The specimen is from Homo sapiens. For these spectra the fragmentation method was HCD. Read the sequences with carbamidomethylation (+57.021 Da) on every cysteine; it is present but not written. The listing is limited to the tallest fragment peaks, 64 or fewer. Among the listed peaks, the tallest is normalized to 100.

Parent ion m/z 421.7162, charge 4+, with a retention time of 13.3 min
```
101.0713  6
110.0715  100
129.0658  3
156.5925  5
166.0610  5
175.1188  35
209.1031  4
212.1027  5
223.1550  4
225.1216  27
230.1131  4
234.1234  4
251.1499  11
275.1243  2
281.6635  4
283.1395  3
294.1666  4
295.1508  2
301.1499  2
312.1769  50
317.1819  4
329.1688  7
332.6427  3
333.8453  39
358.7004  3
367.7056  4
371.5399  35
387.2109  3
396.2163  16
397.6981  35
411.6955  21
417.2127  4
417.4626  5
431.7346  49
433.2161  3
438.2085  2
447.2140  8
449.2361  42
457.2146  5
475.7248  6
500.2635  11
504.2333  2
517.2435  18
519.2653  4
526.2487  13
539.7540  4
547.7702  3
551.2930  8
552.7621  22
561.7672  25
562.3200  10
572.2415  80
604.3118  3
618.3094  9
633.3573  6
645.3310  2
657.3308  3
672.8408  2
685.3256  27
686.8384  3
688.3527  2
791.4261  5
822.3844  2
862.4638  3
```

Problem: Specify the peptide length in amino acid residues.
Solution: It contains 16 residues.

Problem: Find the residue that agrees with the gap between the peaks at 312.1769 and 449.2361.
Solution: The distance between the peaks is 137.0592, which fits the residue mass of histidine (H), 137.0589.

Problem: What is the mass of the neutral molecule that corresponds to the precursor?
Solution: 1682.836 Da, i.e. (m/z − 1.00728) × 4.

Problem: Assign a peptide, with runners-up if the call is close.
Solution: GAGRDDLHAGTALHHR
How sure: 99%

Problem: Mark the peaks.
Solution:
| m/z | ion |
|---|---|
| 101.0713 | a2 |
| 110.0715 | Imm-H |
| 129.0658 | b2 |
| 156.5925 | y2²⁺ |
| 175.1188 | y1 |
| 209.1031 | int(HA) |
| 212.1027 | int(AGT-H2O) |
| 223.1550 | int(LH-CO) |
| 225.1216 | y3²⁺ |
| 230.1131 | int(AGT) |
| 251.1499 | int(LH) |
| 275.1243 | int(HH) |
| 281.6635 | y4²⁺ |
| 294.1666 | y2-H2O |
| 295.1508 | y2-NH3 |
| 301.1499 | int(AGTA) |
| 312.1769 | y2 |
| 317.1819 | y5²⁺ |
| 333.8453 | y9³⁺ |
| 358.7004 | y6-H2O²⁺ |
| 367.7056 | y6²⁺ |
| 371.5399 | y10³⁺ |
| 387.2109 | y7-H2O²⁺ |
| 396.2163 | y7²⁺ |
| 411.6955 | b8²⁺ |
| 417.2127 | parent-H2O⁴⁺ |
| 417.4626 | parent-NH3⁴⁺ |
| 431.7346 | y8²⁺ |
| 438.2085 | b9-H2O²⁺ |
| 447.2140 | b9²⁺ |
| 449.2361 | y3 |
| 457.2146 | b5 |
| 475.7248 | b10²⁺ |
| 500.2635 | y9²⁺ |
| 517.2435 | b11-H2O²⁺ |
| 519.2653 | y14³⁺ |
| 526.2487 | b11²⁺ |
| 552.7621 | b12-H2O²⁺ |
| 561.7672 | b12²⁺ |
| 562.3200 | y4 |
| 572.2415 | b6 |
| 618.3094 | b13²⁺ |
| 633.3573 | y5 |
| 657.3308 | a7 |
| 685.3256 | b7 |
| 686.8384 | b14²⁺ |
| 791.4261 | y7 |
| 822.3844 | b8 |
| 862.4638 | y8 |

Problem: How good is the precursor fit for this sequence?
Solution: The deviation from the calculated m/z of 421.7160 is +0.4 ppm.

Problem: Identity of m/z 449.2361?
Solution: The peak at m/z 449.2361 comes from y3, that is, the last 3 residues (HHR), charge 1+.

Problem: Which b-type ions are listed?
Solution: b2, b5, b6, b7, b8, b9, b10, b11, b12, b13 and b14.

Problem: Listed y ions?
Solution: y1, y2, y3, y4, y5, y6, y7, y8, y9, y10 and y14.